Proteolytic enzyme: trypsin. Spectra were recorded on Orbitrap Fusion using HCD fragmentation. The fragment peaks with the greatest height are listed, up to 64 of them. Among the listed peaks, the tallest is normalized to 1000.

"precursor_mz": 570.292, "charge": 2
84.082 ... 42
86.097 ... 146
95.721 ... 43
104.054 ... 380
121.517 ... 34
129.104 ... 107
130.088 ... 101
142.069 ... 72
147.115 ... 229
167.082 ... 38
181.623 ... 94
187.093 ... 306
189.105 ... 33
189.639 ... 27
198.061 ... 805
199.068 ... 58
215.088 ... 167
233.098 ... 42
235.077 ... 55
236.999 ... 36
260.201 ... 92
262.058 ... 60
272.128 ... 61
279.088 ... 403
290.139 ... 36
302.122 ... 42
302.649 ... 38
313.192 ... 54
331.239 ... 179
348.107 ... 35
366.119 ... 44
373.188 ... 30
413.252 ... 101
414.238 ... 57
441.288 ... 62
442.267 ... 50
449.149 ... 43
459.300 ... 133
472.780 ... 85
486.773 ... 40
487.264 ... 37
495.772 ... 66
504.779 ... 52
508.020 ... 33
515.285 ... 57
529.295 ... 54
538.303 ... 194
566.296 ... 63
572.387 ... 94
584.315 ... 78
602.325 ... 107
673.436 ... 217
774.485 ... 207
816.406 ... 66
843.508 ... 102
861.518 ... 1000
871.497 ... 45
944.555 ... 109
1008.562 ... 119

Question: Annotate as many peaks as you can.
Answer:
| m/z | ion |
|---|---|
| 84.082 | K-NH3 immonium |
| 86.097 | L/I immonium |
| 104.054 | M immonium |
| 129.104 | y1-H2O |
| 130.088 | y1-NH3 |
| 147.115 | y1 |
| 215.088 | b2-CH4SO |
| 235.077 | int(M[Oxidation]S) |
| 260.201 | y2 |
| 272.128 | int(STT-H2O) |
| 279.088 | b2 |
| 290.139 | int(STT) |
| 302.122 | b3-CH4SO |
| 313.192 | int(IQA) |
| 331.239 | y3 |
| 348.107 | b3-H2O |
| 366.119 | b3 |
| 414.238 | int(TIQA) |
| 441.288 | y4-H2O |
| 459.300 | y4 |
| 472.780 | y9-CH4SO^2+ |
| 495.772 | y9-H2O^2+ |
| 504.779 | y9^2+ |
| 538.303 | precursor-CH4SO^2+ |
| 572.387 | y5 |
| 673.436 | y6 |
| 774.485 | y7 |
| 816.406 | b8-CH4SO |
| 843.508 | y8-H2O |
| 861.518 | y8 |
| 944.555 | y9-CH4SO |
| 1008.562 | y9 |

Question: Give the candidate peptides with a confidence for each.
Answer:
#1 MM[Oxidation]STTIQAIK 98%